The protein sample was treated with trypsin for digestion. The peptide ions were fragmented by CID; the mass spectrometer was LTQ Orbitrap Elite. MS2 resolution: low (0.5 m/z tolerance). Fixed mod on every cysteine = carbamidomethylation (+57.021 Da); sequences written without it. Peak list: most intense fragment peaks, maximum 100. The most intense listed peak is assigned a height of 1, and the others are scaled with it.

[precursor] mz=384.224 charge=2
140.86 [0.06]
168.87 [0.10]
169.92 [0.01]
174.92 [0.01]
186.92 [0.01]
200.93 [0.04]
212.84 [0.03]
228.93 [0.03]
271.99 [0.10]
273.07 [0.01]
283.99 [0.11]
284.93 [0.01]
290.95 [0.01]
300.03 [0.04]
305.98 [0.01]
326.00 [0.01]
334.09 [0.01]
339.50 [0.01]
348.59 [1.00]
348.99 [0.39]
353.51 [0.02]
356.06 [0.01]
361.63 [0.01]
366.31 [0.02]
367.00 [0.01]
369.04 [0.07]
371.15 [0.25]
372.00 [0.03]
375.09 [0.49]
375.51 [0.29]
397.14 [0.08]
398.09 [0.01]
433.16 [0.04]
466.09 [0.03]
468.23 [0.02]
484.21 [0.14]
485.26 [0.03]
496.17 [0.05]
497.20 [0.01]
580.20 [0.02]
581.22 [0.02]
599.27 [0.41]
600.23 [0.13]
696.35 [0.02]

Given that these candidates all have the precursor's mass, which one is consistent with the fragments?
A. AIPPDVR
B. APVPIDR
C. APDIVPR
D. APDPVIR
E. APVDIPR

Which one? C, APDIVPR. In terms of matched b and y ions, the counts are 3 for A, 6 for B, 12 for C, 8 for D and 8 for E.

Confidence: 0.99
Interpreted peaks: y2 (271.99), y3 (371.15), y4 (484.21), y5 (599.27), y5^2 (300.03), y6 (696.35), y6^2 (348.59), b2 (168.87), b3 (283.99), b4 (397.14), b5 (496.17), y5-18 (581.22), a2 (140.86), a4 (369.04), precursor-18^2 (375.09), y3 M+1 (372.00), b4 M+1 (398.09), y4 M+1 (485.26), b5 M+1 (497.20), y5 M+1 (600.23)